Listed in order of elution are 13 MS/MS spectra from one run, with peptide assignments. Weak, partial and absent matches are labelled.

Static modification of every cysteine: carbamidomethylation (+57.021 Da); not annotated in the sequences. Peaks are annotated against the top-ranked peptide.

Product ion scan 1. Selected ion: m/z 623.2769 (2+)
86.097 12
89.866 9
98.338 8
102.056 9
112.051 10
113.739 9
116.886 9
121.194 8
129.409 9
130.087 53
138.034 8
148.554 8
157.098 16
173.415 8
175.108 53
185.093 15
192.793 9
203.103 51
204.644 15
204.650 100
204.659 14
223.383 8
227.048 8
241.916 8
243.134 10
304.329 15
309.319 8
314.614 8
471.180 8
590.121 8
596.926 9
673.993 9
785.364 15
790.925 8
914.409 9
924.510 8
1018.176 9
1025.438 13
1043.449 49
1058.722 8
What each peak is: 785.36 is y7 | 914.41 is y8 | 1043.45 is y9 | 203.10 is b2 | 1025.44 is y9-H2O | 185.09 is b2-H2O | 175.11 is a2 | 86.10 is imm(L/I) | 102.06 is imm(E)
Peptide matches:
* TTEEASTKDEL plus a sodium ion in place of a proton (+21.982 Da), site not determined - 0.40

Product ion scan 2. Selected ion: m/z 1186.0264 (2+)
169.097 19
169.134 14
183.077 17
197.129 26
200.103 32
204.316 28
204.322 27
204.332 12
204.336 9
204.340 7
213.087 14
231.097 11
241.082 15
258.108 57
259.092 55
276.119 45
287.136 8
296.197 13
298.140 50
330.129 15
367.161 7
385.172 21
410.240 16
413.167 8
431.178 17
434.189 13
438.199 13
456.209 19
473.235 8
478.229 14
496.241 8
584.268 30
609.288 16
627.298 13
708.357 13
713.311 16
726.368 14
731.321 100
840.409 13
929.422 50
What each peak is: 276.12 is y2 | 434.19 is y4 | 731.32 is y7 | 929.42 is y9 | 330.13 is b3 | 431.18 is b4 | 627.30 is b6 | 726.37 is b7 | 840.41 is b8 | 258.11 is y2-H2O | 259.09 is y2-NH3 | 713.31 is y7-H2O | 183.08 is b2-H2O | 413.17 is b4-H2O | 609.29 is b6-H2O | 708.36 is b7-H2O | 169.10 is internal PA | 169.13 is internal PV-CO | 197.13 is internal PV | 200.10 is internal AQ | 213.09 is internal ET-H2O | 231.10 is internal ET | 287.14 is internal SAQ | 296.20 is internal PVV | 298.14 is internal PAE | 385.17 is internal PAES | 410.24 is internal PVVN | 456.21 is internal PAESA | 496.24 is internal PTPAE | 584.27 is internal PAESAQ
Peptide matches:
* EAETPVVNGEASEEPTPAESAQE - 0.40

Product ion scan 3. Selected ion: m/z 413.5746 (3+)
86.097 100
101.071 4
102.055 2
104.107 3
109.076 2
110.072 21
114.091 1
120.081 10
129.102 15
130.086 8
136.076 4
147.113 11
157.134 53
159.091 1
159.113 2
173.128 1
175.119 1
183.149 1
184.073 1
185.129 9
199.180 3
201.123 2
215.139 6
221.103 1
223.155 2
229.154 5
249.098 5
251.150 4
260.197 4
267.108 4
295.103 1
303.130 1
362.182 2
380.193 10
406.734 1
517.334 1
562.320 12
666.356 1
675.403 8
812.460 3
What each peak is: 147.11 is y1 | 260.20 is y2 | 562.32 is y5 | 675.40 is y6 | 812.46 is y7 | 406.73 is y7 2+ | 185.13 is b2 | 129.10 is y1-H2O | 130.09 is y1-NH3 | 157.13 is a2 | 173.13 is internal LS-CO | 201.12 is internal LS | 223.16 is internal HL-CO | 249.10 is internal EH-H2O | 251.15 is internal HL | 267.11 is internal EH | 303.13 is internal SSQ | 362.18 is internal IEH-H2O | 380.19 is internal IEH | 86.10 is imm(L/I) | 101.07 is imm(Q) | 102.06 is imm(E) | 110.07 is imm(H)
Peptide matches:
* AIIEHLSSQLK - 0.99
Elemental formula: C55H95N15O17 | Specificity: one end was not made by the enzyme

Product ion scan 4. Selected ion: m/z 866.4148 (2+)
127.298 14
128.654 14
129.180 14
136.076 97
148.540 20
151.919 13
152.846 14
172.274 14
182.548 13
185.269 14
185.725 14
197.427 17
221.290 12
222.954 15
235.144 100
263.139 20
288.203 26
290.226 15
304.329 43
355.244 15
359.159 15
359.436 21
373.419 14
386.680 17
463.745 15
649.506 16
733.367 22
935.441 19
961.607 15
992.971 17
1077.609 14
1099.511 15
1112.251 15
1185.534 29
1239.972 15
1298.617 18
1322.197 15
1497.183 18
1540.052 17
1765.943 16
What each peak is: 288.20 is y2 | 935.44 is y8 | 1185.53 is y10 | 1298.62 is y11 | 263.14 is b2 | 235.14 is a2 | 136.08 is imm(Y)
Peptide matches:
* YVGNLSYSTTDQDLR - 0.80

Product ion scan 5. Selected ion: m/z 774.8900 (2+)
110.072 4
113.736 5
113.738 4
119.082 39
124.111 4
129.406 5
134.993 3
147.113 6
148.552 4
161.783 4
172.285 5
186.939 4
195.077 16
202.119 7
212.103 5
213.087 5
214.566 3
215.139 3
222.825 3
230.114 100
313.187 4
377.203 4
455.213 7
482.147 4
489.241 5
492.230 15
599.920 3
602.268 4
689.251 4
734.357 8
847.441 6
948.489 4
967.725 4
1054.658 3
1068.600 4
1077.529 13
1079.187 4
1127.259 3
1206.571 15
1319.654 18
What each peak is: 147.11 is y1 | 377.20 is y3 | 492.23 is y4 | 847.44 is y7 | 948.49 is y8 | 1077.53 is y9 | 1206.57 is y10 | 1319.65 is y11 | 230.11 is b2 | 212.10 is b2-H2O | 213.09 is b2-NH3 | 455.21 is b4-NH3 | 202.12 is a2
Peptide matches:
* TQIEETVE(me)IDTEK - 0.40

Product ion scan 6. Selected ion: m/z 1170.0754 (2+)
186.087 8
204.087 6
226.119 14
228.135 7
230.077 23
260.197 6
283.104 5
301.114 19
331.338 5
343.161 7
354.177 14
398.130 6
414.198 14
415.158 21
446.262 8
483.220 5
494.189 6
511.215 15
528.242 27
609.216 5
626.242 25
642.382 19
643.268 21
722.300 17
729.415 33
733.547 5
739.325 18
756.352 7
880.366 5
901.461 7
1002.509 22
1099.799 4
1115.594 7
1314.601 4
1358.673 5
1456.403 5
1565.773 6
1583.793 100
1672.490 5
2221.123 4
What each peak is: none made
Peptide matches: none found

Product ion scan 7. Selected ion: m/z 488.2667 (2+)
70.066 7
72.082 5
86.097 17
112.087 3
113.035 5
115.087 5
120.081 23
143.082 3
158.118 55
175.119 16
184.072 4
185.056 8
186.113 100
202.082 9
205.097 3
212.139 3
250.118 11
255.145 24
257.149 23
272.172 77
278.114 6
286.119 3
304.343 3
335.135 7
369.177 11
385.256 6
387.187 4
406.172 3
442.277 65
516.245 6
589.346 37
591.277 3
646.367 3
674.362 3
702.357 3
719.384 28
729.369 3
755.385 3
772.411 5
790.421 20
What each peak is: 175.12 is y1 | 272.17 is y2 | 385.26 is y3 | 589.35 is y5 | 646.37 is y6 | 387.19 is b4 | 591.28 is b6 | 255.15 is y2-NH3 | 369.18 is b4-H2O | 70.07 is imm(P) | 72.08 is imm(V) | 86.10 is imm(L/I) | 112.09 is imm(R-NH3) | 120.08 is imm(F)
Peptide matches:
* VETGGFIPR - 0.95
Elemental formula: C44H70N12O13

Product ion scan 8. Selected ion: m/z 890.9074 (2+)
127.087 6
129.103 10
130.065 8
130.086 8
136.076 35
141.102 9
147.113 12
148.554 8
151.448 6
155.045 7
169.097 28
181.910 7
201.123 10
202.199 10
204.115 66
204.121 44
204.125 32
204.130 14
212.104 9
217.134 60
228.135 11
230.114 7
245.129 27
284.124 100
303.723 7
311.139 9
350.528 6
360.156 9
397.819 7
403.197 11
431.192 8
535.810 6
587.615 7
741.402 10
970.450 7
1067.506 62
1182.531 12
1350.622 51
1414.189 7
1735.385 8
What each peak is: 147.11 is y1 | 970.45 is y8 | 1067.51 is y9 | 1182.53 is y10 | 1350.62 is y12 | 284.12 is b3 | 431.19 is b4 | 129.10 is y1-H2O | 130.09 is y1-NH3 | 403.20 is a4 | 360.16 is internal DPF
Peptide matches:
* ADPFPADPFEGDDLFK - 0.90
Elemental formula: C83H113N17O27 | Specificity: one end was not made by the enzyme

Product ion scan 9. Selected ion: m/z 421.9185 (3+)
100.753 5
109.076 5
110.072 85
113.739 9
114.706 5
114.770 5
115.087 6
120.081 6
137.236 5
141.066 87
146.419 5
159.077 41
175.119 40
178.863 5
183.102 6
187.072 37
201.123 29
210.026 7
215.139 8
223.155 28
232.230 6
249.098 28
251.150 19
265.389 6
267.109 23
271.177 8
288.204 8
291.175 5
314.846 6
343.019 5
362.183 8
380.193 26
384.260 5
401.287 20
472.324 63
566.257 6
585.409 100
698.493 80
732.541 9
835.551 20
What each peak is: 175.12 is y1 | 288.20 is y2 | 401.29 is y3 | 472.32 is y4 | 585.41 is y5 | 698.49 is y6 | 835.55 is y7 | 187.07 is b2 | 566.26 is b5 | 271.18 is y2-NH3 | 384.26 is y3-NH3 | 159.08 is a2 | 223.16 is internal HI-CO | 249.10 is internal EH-H2O | 251.15 is internal HI | 267.11 is internal EH | 362.18 is internal LEH-H2O | 380.19 is internal LEH | 110.07 is imm(H)
Peptide matches:
* ADLEHILALLR - 0.99
Elemental formula: C57H98N16O16 | Specificity: one end was not made by the enzyme

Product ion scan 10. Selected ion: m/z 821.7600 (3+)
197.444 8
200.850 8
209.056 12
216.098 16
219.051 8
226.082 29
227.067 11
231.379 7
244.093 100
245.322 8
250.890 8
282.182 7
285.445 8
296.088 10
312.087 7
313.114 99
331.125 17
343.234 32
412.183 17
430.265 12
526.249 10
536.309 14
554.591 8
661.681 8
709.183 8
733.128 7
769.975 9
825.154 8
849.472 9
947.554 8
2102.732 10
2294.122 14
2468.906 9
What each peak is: 343.23 is y3 | 430.27 is y4 | 244.09 is b2 | 331.13 is b3 | 226.08 is b2-H2O | 227.07 is b2-NH3 | 313.11 is b3-H2O | 412.18 is b4-H2O | 526.25 is b5-NH3 | 216.10 is a2
Peptide matches:
* DQSVLDIATSEEMRELLTSPVK via the M+2 peak - 0.60

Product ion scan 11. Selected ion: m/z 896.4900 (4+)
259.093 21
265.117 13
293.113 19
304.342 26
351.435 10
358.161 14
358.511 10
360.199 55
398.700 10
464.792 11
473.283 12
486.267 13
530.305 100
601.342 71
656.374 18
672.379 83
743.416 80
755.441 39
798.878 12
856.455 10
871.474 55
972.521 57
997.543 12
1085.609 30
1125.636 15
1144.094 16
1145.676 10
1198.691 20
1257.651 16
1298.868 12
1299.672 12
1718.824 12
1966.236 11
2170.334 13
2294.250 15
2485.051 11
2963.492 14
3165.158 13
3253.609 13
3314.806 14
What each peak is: 360.20 is y3 | 473.28 is y4 | 530.31 is y5 | 601.34 is y6 | 672.38 is y7 | 743.42 is y8 | 871.47 is y9 | 972.52 is y10 | 1085.61 is y11 | 1198.69 is y12 | 486.27 is b4 | 656.37 is b6 | 755.44 is b7 | 997.54 is b9 | 1125.64 is b10 | 259.09 is internal EE | 358.16 is internal VEE
Peptide matches:
* SRLEAVVQNKPQLSETFVEEVILTQAAAGIANR via the M+1 peak - 0.90
Elemental formula: C156H261N45O51

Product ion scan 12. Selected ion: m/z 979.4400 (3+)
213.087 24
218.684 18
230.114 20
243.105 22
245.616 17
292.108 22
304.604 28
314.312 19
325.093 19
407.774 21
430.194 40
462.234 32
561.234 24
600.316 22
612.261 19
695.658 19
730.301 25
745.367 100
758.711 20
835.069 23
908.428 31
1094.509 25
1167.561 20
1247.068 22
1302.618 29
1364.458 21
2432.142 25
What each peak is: 462.23 is y3 | 745.37 is y5 | 908.43 is y6 | 1094.51 is y7 | 430.19 is b5 | 561.23 is b6
Peptide matches:
* DVSGAMPDSYSPTYVEAAWYPWWEK via the M+1 peak - 0.90
Elemental formula: C138H183N29O41S

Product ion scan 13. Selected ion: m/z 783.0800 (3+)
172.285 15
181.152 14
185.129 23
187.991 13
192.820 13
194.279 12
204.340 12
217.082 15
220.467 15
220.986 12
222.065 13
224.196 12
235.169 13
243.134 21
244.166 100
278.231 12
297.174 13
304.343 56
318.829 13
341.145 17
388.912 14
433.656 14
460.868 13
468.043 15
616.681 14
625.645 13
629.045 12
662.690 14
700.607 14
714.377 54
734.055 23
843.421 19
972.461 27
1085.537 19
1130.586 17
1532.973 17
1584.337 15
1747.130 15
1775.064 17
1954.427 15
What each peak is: 244.17 is y2 | 714.38 is y7 | 843.42 is y8 | 972.46 is y9 | 1085.54 is y10 | 185.13 is b2 | 1130.59 is b11-H2O
Peptide matches:
* AISVNTSYLAQILEEGADNIPK via the M+1 peak - 0.90
Elemental formula: C103H168N26O36

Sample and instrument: Protein digestion was performed with trypsin. The mass spectrometer used for acquisition was Q Exactive.